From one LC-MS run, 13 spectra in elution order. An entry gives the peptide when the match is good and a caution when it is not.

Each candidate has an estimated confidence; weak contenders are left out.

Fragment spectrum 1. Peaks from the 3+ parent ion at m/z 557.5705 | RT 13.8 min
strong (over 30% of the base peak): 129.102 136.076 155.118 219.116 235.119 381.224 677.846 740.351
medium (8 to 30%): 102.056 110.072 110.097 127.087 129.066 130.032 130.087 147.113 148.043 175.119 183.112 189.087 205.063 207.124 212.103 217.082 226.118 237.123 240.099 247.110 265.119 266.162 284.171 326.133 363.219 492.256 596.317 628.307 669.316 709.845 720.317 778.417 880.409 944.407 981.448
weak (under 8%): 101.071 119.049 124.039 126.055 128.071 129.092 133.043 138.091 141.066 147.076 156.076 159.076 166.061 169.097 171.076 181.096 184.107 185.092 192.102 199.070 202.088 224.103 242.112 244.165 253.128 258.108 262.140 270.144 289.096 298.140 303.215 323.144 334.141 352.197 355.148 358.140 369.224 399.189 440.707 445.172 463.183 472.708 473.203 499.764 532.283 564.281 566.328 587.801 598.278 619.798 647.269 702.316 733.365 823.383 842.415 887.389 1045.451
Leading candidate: M(ox)VSEYTGM(ox)AC(cam)QPHK
Reliability: secure
From protein: 2-isopropylmalate synthase (PTTT1_LOCUS46617, A0A8J9SG73) | Location: 374-387
Identified fragments:
101.071	Imm-Q
102.056	Imm-E
110.072	Imm-H
129.102	y1-H2O
130.087	y1-NH3
133.043	Imm-C(cam)
136.076	Imm-Y
147.113	y1
183.112	b2-CH4SO
219.116	a2
247.110	b2
266.162	y2-H2O
270.144	b3-CH4SO
284.171	y2
334.141	b3
381.224	y3
399.189	b4-CH4SO
440.707	y8-CH4SO 2+
445.172	b4-H2O
463.183	b4
472.708	y8 2+
492.256	y4-NH3
669.316	y5
720.317	b7-CH4SO
740.351	y6
823.383	y7-CH4SO
880.409	y8-CH4SO
887.389	y7
944.407	y8
1045.451	y9

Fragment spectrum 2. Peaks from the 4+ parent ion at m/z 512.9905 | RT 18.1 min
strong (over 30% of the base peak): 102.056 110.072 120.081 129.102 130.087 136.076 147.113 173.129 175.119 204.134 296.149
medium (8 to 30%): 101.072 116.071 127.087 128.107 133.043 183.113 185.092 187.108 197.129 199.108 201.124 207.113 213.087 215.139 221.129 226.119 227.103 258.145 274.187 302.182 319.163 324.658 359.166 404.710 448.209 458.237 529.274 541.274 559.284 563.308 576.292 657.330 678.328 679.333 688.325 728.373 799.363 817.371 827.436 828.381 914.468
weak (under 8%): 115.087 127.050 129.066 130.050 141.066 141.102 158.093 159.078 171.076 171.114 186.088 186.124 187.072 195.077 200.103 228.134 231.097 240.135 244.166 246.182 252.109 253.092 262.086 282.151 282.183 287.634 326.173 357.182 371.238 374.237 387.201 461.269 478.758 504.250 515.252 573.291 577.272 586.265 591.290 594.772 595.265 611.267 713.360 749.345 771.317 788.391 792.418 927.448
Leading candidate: GNKDGFEIC(cam)TVDHKEDGK
Reliability: secure
From protein: Calcineurin-like phosphoesterase domain-containing protein (PHATRDRAFT_48680, B7G833) | Location: 322-339
Identified fragments:
102.056	Imm-E
110.072	Imm-H
120.081	Imm-F
129.102	y1-H2O
130.087	y1-NH3
133.043	Imm-C(cam)
147.113	y1
186.124	y2-H2O
187.108	y2-NH3
204.134	y2
282.151	b3-H2O
319.163	y3
357.182	y6 2+
448.209	y4
576.292	y5
586.265	y10-NH3 2+
594.772	y10 2+
713.360	y6
828.381	y7
927.448	y8

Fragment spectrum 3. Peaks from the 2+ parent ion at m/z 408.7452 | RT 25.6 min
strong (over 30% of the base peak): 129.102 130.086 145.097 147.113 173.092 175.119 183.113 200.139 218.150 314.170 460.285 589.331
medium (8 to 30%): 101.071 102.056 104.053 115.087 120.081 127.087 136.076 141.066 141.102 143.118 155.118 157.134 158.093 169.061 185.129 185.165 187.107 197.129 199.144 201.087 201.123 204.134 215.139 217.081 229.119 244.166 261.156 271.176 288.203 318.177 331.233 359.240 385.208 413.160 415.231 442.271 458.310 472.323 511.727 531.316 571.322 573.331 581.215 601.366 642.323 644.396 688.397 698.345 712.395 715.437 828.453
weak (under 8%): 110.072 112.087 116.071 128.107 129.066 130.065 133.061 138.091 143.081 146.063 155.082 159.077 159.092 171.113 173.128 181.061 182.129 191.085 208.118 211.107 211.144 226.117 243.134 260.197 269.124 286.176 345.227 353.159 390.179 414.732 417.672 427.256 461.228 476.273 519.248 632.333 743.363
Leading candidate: TALAEIAK
Reliability: secure
From protein: GLNA, glutamine synthase (GLNA, B7G6Q6) | Location: 641-648
Identified fragments:
102.056	Imm-E
129.102	y1-H2O
130.086	y1-NH3
145.097	a2
147.113	y1
155.082	b2-H2O
173.092	b2
200.139	y2-H2O
201.123	y2-NH3
218.150	y2
286.176	b3
314.170	int(LAE)
331.233	y3
385.208	int(ALAE)
427.256	int(LAEI)
442.271	y4-H2O
531.316	y5
644.396	y6
715.437	y7

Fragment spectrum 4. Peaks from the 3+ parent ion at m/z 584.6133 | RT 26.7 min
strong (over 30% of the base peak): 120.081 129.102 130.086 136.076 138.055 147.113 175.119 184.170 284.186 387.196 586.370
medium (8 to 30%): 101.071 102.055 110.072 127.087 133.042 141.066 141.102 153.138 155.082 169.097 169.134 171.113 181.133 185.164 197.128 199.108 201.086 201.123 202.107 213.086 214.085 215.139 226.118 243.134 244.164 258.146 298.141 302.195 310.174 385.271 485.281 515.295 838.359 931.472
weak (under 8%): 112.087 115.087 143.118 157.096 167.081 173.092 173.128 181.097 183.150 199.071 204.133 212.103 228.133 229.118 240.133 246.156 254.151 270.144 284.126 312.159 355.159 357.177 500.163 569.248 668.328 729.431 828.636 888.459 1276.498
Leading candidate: TPAEFM(ox)QSDLTKPDR
Reliability: secure
From protein: Uncharacterized protein (PTTT1_LOCUS51458, A0A8J9TEH8) | Location: 70-84
Identified fragments:
101.071	Imm-Q
102.055	Imm-E
112.087	Imm-R-NH3
120.081	Imm-F
171.113	a2
175.119	y1
181.097	b2-H2O
199.108	b2
258.146	y4 2+
270.144	b3
298.141	int(PAE)
387.196	y3
515.295	y4
668.328	y11-H2O 2+
729.431	y6
931.472	y8

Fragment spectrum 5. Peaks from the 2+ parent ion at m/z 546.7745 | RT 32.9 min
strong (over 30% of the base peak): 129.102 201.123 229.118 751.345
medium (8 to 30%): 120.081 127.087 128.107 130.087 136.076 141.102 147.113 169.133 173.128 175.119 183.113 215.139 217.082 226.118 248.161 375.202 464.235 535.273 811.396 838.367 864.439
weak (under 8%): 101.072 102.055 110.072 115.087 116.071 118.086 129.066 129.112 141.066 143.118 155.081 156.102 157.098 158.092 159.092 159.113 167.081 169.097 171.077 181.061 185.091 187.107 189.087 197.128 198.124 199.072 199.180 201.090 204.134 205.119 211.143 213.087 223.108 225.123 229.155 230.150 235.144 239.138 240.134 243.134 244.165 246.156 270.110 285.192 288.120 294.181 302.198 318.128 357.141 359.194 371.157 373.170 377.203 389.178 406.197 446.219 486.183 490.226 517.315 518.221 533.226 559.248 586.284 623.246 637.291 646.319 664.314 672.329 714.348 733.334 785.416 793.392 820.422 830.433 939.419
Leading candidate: DLISEASETK
Reliability: secure
From protein: EH domain-containing protein (PHATRDRAFT_42442, B7FRA9) | Location: 581-590
Identified fragments:
102.055	Imm-E
129.102	y1-H2O
130.087	y1-NH3
147.113	y1
201.123	a2
229.118	b2
230.150	y2-H2O
248.161	y2
270.110	int(SEA-H2O)
288.120	int(SEA)
318.128	int(SET)
359.194	y3-H2O
377.203	y3
464.235	y4
535.273	y5
664.314	y6
733.334	y7-H2O
751.345	y7
864.439	y8

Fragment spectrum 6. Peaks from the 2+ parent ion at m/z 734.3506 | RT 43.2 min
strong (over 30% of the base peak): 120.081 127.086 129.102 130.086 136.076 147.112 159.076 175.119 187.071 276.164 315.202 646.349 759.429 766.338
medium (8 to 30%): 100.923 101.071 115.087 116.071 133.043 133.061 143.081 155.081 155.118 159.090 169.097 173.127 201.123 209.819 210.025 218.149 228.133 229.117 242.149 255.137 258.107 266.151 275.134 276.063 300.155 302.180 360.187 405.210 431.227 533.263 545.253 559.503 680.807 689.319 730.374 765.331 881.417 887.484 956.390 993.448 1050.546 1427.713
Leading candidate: AADC(cam)YQILQETR
Reliability: secure
From protein: Gamma-soluble NSF attachment protein (PTTT1_LOCUS22374, A0A8J9TLP1) | Location: 120-131
Identified fragments:
101.071	Imm-Q
115.087	a2
133.043	Imm-C(cam)
136.076	Imm-Y
143.081	b2
175.119	y1
258.107	b3
276.164	y2
405.210	y3
533.263	y4
646.349	y5
759.429	y6
887.484	y7
1050.546	y8

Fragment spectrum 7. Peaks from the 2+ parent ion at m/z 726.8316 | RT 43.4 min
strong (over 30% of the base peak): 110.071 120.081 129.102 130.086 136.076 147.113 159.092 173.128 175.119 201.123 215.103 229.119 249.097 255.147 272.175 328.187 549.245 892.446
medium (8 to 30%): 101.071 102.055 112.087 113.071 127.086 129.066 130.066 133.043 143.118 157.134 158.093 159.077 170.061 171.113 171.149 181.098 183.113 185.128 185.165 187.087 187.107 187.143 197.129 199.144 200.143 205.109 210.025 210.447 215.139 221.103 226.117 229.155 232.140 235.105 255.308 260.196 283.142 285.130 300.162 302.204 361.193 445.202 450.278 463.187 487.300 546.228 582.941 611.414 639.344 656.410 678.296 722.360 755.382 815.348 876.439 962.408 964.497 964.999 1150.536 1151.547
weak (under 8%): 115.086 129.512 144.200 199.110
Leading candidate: IDVYFHEGMEGR
Reliability: secure
Identified fragments:
102.055	Imm-E
110.071	Imm-H
112.087	Imm-R-NH3
120.081	Imm-F
136.076	Imm-Y
158.093	y1-NH3
175.119	y1
201.123	a2
229.119	b2
232.140	y2
328.187	b3
549.245	y5
815.348	y7
962.408	y8

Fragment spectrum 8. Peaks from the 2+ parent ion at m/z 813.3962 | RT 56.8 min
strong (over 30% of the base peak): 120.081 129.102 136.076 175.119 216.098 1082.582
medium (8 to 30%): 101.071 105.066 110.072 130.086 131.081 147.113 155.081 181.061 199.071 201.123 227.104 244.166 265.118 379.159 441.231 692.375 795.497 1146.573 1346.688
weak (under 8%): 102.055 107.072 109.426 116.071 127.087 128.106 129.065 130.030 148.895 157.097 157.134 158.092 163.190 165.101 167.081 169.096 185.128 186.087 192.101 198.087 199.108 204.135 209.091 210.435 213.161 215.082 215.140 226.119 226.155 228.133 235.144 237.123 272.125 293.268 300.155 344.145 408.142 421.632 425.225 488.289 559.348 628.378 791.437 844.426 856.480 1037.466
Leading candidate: SQYTPEEVSGM(ox)ILR
Reliability: probable
From protein: Heat shock protein 70 (PTTT1_LOCUS41371, A0A8J9TAQ6) | Location: 203-216
Identified fragments:
101.071	Imm-Q
102.055	Imm-E
136.076	Imm-Y
158.092	y1-NH3
175.119	y1
198.087	b2-H2O
199.071	b2-NH3
216.098	b2
379.159	b3
628.378	y6-CH4SO
692.375	y6
791.437	y7
856.480	y8-CH4SO
1082.582	y10-CH4SO
1146.573	y10
1346.688	y12-CH4SO

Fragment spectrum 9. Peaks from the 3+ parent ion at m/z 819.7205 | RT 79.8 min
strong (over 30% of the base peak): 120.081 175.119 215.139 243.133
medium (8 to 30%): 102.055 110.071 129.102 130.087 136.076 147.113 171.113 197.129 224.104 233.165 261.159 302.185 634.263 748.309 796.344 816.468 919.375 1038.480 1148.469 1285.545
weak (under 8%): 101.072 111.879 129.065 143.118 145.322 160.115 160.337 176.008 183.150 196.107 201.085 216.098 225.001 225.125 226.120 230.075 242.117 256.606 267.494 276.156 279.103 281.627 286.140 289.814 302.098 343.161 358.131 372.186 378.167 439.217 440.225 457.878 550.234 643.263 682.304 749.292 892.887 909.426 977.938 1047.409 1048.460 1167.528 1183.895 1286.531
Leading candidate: ELFLGDGLVDLHTQGNNPSC(cam)DR
Reliability: probable
From protein: Thymus-specific serine protease (PHATRDRAFT_50463, B7GE70) | Location: 310-331
Identified fragments:
101.072	Imm-Q
102.055	a1
110.071	Imm-H
120.081	Imm-F
143.118	int(LG-CO)
171.113	int(LG)
175.119	y1
215.139	a2
225.125	b2-H2O
230.075	int(GDG)
233.165	int(LF-CO)
243.133	b2
261.159	int(LF)
286.140	int(LGD)
343.161	int(LGDG)
372.186	b3-H2O
634.263	y5
643.263	y11 2+
748.309	y6
919.375	y8
977.938	y18 2+
1047.409	y9
1148.469	y10
1285.545	y11

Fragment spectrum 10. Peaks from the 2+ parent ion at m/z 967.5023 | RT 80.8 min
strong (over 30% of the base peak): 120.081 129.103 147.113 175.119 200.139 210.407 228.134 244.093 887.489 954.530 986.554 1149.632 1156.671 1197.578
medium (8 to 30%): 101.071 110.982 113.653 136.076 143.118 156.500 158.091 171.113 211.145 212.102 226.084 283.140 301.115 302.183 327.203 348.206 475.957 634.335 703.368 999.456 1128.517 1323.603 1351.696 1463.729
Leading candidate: AVGATANAEYVAIENLATR
Reliability: probable
From protein: GMP synthase [glutamine-hydrolyzing] (PHATRDRAFT_27735, B7G0I5) | Location: 165-183
Identified fragments:
136.076	Imm-Y
143.118	a2
158.091	y1-NH3
171.113	b2
175.119	y1
200.139	a3
226.084	int(EN-H2O)
228.134	b3
244.093	int(EN)
703.368	y6
887.489	y8
986.554	y9
1149.632	y10
1463.729	y13

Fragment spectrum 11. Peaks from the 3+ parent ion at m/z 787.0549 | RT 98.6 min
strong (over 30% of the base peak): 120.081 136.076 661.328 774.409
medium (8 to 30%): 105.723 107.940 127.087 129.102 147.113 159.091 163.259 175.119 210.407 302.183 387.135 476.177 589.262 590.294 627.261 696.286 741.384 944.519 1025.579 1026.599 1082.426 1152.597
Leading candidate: EAGM(ox)ALPGEDIDSLAVLASDNVR
Reliability: probable
From protein: Uncharacterized protein (PHATRDRAFT_50451, B7GE59) | Location: 257-279
Identified fragments:
175.119	y1
387.135	b4-H2O
476.177	b5
589.262	b6
590.294	y5
627.261	int(PGEDID)
661.328	y6
774.409	y7
944.519	y9

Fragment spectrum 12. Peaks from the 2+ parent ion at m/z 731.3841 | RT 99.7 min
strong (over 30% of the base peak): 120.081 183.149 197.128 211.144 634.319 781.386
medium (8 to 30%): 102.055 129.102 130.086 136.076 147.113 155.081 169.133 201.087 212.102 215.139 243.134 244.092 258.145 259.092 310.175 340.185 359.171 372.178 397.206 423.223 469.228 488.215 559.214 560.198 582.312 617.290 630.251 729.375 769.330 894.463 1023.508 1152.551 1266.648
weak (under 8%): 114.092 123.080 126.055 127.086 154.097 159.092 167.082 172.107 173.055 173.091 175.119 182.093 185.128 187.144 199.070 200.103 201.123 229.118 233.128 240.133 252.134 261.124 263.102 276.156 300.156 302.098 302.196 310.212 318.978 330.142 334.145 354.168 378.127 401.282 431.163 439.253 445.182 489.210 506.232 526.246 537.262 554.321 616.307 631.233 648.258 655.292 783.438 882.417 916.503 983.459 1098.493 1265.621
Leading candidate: VPLEELFPNFEK
Reliability: secure
From protein: Uncharacterized protein (PHATRDRAFT_48420, B7G727) | Location: 155-166
Identified fragments:
102.055	Imm-E
120.081	Imm-F
129.102	y1-H2O
130.086	y1-NH3
147.113	y1
169.133	a2
183.149	int(PL-CO)
197.128	b2
211.144	int(PL)
212.102	int(PN)
215.139	int(LE-CO)
243.134	int(LE)
258.145	y2-H2O
259.092	int(EE)
276.156	y2
310.212	b3
340.185	int(PLE)
354.168	int(LEE-H2O)
359.171	int(FPN)
372.178	int(LEE)
423.223	y3
439.253	b4
469.228	int(PLEE)
488.215	int(PNFE)
537.262	y4
582.312	int(PLEEL)
616.307	y5-H2O
617.290	y5-NH3
634.319	y5
729.375	int(PLEELF)
781.386	y6
894.463	y7
1023.508	y8
1152.551	y9
1265.621	y10

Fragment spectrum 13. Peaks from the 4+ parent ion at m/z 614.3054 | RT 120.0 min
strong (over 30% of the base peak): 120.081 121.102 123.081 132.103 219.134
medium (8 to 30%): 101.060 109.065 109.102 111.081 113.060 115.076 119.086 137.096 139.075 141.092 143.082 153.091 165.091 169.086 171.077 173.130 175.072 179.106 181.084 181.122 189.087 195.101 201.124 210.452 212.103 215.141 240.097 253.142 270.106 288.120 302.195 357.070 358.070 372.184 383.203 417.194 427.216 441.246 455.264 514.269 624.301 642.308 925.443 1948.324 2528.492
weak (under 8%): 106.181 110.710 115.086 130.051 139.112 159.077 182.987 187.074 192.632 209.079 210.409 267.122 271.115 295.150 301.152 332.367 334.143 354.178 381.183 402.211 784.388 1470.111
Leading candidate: QKDQAAAASAAADTISTLDAFTSSL
Reliability: uncertain
Identified fragments:
120.081	b2-H2O 2+
132.103	y1
201.124	y2-H2O
219.134	y2
354.178	b3-H2O
372.184	b3
417.194	int(DTIS)
427.216	b9-H2O 2+
624.301	b6-H2O
642.308	b6
784.388	b8
925.443	b10-NH3

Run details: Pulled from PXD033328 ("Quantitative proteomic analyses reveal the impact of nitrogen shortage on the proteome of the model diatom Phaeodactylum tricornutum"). Sample origin: Phaeodactylum tricornutum. Experimental condition: strain: Pt1 CCMP2561; material: cells; time: 7 days. Enzymatic digestion was performed using trypsin. MS/MS on Q Exactive HF, fragmentation by HCD.